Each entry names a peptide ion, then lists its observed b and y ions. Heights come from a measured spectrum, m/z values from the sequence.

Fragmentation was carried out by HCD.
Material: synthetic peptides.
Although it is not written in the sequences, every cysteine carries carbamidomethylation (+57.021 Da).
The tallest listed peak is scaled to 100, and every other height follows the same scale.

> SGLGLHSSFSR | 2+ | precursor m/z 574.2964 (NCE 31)
145.061   2 b2, 175.119   12 y1, 258.145   10 b3, 262.151   6 y2, 315.166   49 b4,
360.675   55 y6 2+, 409.219   5 y3, 428.250   6 b5, 445.728   41 y8 2+, 496.251   19 y4,
502.270   29 y9 2+, 530.780   18 y10 2+, 583.283   82 y5, 652.341   5 b7, 720.342   100 y6,
739.373   1 b8, 886.442   1 b9, 890.448   47 y8, 1003.532   3 y9

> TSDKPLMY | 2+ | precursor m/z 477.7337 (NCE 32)
182.081   100 y1, 189.087   18 b2, 313.122   9 y2, 432.209   3 b4, 523.258   15 y4,
529.262   3 b5, 642.346   17 b6, 651.353   3 y5, 766.380   6 y6, 773.386   8 b7,
853.412   9 y7

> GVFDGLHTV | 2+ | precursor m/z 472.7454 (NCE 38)
110.071   100 imm H, 118.086   3 y1, 157.097   27 b2, 219.134   8 y2, 304.166   1 b3,
356.193   50 y3, 469.277   2 y4, 526.298   19 y5, 641.325   19 y6, 788.394   10 y7

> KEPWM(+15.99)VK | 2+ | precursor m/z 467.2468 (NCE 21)
147.113   4 y1, 246.181   2 y2, 258.145   11 b2, 338.678   10 y5 2+, 344.660   1 b5 2+,
355.198   1 b3, 393.217   2 y3, 394.194   1 b6 2+, 403.199   1 y6 2+, 541.277   1 b4,
579.296   2 y4, 676.349   100 y5, 688.312   1 b5, 787.381   10 b6, 805.391   25 y6

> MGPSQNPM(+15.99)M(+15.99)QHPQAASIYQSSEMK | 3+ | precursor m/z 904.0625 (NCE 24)
147.113   4 y1, 278.153   5 y2, 373.154   4 b4, 501.213   16 b5, 615.255   13 b6,
720.345   13 y13 2+, 788.875   5 y14 2+, 926.422   7 y16 2+, 1048.466   100 y18 2+, 1105.487   44 y19 2+,
1169.517   12 y20 2+, 1213.033   7 y21 2+, 1261.559   5 y22 2+, 1439.683   11 y13

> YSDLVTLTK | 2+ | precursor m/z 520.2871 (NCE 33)
147.113   13 y1, 248.160   34 y2, 251.103   28 b2, 361.245   22 y3, 366.130   25 b3,
462.292   58 y4, 479.214   4 b4, 561.361   43 y5, 578.282   1 b5, 674.445   31 y6,
789.472   79 y7, 876.504   100 y8, 893.461   2 b8

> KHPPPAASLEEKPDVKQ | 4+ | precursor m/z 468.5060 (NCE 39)
147.076   81 y1, 182.111   3 b3 2+, 230.637   35 b4 2+, 266.161   48 b2, 275.171   47 y2,
279.163   30 b5 2+, 293.663   8 y5 2+, 314.682   14 b6 2+, 350.200   7 b7 2+, 357.711   4 y6 2+,
362.533   2 y9 3+, 363.214   100 b3, 374.240   30 y3, 393.716   2 b8 2+, 422.232   10 y7 2+,
460.267   50 b4, 471.252   4 y13 3+, 486.753   7 y8 2+, 489.267   8 y4, 543.295   6 y9 2+,
586.320   62 y5, 586.812   7 y10 2+, 622.330   4 y11 2+, 628.357   17 b6, 657.849   3 y12 2+,
699.394   8 b7, 706.375   2 y13 2+, 714.414   14 y6, 786.426   5 b8, 843.457   11 y7,
972.500   15 y8, 1172.616   2 y10

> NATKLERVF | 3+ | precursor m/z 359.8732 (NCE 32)
166.086   28 y1, 186.087   2 b2, 265.155   3 y2, 332.195   1 y5 2+, 396.242   20 y6 2+,
421.256   30 y3, 446.766   9 y7 2+, 482.285   2 y8 2+, 550.298   55 y4, 663.382   100 y5,
791.477   10 y6

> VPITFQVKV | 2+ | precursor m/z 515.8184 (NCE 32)
118.086   3 y1, 197.128   22 b2, 246.181   21 y2, 310.213   4 b3, 345.250   9 y3,
411.260   4 b4, 417.758   1 y7 2+, 457.279   13 b8 2+, 466.284   100 y8 2+, 473.308   6 y4,
558.329   2 b5, 620.377   14 y5, 686.387   27 b6, 721.424   70 y6, 785.456   4 b7,
834.508   38 y7, 913.551   1 b8, 931.561   25 y8

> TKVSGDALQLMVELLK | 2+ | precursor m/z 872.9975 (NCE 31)
147.113   18 y1, 230.150   100 b2, 260.197   21 y2, 329.218   69 b3, 373.281   14 y3,
416.250   15 b4, 502.324   21 y4, 507.285   6 b10 2+, 572.805   7 b11 2+, 588.299   17 b6,
601.392   17 y5, 622.339   7 b12 2+, 659.336   11 b7, 686.861   9 b13 2+, 732.432   20 y6,
743.403   2 b14 2+, 758.426   2 y14 2+, 772.420   15 b8, 822.474   13 y15 2+, 845.516   19 y7,
900.479   11 b9, 973.575   25 y8, 1013.563   13 b10, 1086.659   19 y9, 1144.603   12 b11,
1157.696   22 y10, 1243.672   9 b12, 1272.723   10 y11, 1329.745   23 y12, 1372.714   10 b13,
1416.777   66 y13, 1485.798   6 b14, 1515.845   43 y14, 1598.882   1 b15

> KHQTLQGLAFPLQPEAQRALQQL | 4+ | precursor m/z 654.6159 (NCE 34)
132.102   20 y1, 260.160   14 y2, 266.161   3 b2, 368.709   1 b6 2+, 388.219   5 y3,
394.220   3 b3, 397.219   6 b7 2+, 453.761   19 b8 2+, 488.277   2 b13 3+, 489.280   73 b9 2+,
495.267   2 b4, 562.814   100 b10 2+, 577.320   18 y10 2+, 608.352   5 b5, 611.341   28 b11 2+,
641.349   2 y11 2+, 667.883   17 b12 2+, 728.441   5 y6, 731.912   8 b13 2+, 736.410   4 b6,
746.418   2 y13 2+, 793.432   5 b7, 856.500   5 y7, 906.516   6 b8, 927.537   13 y8,
977.553   20 b9, 1056.580   4 y9, 1124.621   28 b10, 1153.632   47 y10

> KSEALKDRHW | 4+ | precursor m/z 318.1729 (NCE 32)
173.092   9 b3 2+, 205.097   28 y1, 205.100   28 y4 3+, 216.134   9 b2, 249.632   4 y3 2+,
307.146   5 y4 2+, 342.156   25 y2, 345.177   7 b3, 371.193   39 y5 2+, 381.196   16 y9 3+,
416.214   4 b4, 427.735   27 y6 2+, 463.254   22 y7 2+, 498.257   33 y3, 527.775   6 y8 2+,
613.284   100 y4, 741.379   69 y5, 772.420   2 b7, 854.463   8 y6